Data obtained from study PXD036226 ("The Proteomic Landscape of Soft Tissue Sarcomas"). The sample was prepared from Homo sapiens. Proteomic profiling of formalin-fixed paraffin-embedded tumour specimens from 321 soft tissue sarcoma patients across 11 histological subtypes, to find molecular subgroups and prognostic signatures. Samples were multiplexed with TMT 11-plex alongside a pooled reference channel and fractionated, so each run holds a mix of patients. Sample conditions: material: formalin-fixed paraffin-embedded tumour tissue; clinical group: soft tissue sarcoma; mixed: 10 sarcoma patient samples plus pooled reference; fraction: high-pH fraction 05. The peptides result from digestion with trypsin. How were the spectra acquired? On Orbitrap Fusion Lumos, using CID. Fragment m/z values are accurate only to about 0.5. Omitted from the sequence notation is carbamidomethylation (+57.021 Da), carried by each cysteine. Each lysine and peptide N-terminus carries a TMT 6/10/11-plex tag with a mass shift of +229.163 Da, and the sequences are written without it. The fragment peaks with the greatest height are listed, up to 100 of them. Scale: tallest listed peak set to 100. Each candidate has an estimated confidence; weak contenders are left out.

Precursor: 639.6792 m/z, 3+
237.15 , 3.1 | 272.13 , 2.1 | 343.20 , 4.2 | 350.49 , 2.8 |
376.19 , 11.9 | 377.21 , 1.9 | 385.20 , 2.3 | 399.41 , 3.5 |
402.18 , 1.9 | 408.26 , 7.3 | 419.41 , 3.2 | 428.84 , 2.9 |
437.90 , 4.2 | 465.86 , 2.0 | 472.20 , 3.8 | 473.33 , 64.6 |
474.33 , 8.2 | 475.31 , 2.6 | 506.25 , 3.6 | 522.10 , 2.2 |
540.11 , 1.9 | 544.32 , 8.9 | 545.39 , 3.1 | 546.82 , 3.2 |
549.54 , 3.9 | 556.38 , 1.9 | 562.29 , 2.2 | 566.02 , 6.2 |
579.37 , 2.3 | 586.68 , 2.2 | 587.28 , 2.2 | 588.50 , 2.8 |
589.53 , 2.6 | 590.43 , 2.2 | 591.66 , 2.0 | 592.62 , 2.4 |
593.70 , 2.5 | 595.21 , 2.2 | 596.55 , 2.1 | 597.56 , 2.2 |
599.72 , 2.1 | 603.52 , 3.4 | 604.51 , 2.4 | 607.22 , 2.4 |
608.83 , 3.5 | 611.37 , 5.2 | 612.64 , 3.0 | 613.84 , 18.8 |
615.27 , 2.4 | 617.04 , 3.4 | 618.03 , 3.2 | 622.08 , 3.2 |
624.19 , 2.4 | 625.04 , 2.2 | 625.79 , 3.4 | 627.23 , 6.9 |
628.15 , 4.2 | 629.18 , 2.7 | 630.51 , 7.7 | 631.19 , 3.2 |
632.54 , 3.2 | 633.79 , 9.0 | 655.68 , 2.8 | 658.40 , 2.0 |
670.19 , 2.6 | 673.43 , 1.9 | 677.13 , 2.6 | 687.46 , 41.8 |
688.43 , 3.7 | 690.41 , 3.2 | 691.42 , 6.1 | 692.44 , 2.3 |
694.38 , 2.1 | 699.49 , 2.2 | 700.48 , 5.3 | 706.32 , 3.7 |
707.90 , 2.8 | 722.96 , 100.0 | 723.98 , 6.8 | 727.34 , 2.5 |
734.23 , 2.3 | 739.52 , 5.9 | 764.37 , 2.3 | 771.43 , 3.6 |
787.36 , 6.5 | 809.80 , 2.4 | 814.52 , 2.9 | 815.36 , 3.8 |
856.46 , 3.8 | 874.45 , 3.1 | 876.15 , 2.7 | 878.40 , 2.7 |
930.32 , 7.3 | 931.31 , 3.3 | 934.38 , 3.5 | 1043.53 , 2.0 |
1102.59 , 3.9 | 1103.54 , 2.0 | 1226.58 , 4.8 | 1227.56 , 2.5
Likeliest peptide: IPFTVSLDN[Deamidated]GHSFPR
Probability: 98%
Modified residues: deamidation on N9 | Molecular formula: C85[13C]4H134N21[15N]O25 | Matched intensity: 11% | Bond coverage: 9 of 14 | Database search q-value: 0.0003 | Organism: Homo sapiens | Precursor neutral mass: 1916.016 Da | Order not shown by the fragments: P2-F3, N9-H11, S12-F13, P14-R15
What each peak is:
m/z 633.79: p-H2O³⁺
m/z 930.32: y8
m/z 787.36: b5
m/z 343.20: b1
m/z 1102.59: b8
m/z 815.36: y7
m/z 856.46: b6-H2O
m/z 506.25: y4
m/z 931.31: y8 iso1
m/z 874.45: b6
m/z 615.27: y11²⁺
m/z 587.28: b3
m/z 272.13: y2
m/z 1043.53: y9
m/z 1103.54: b8 iso1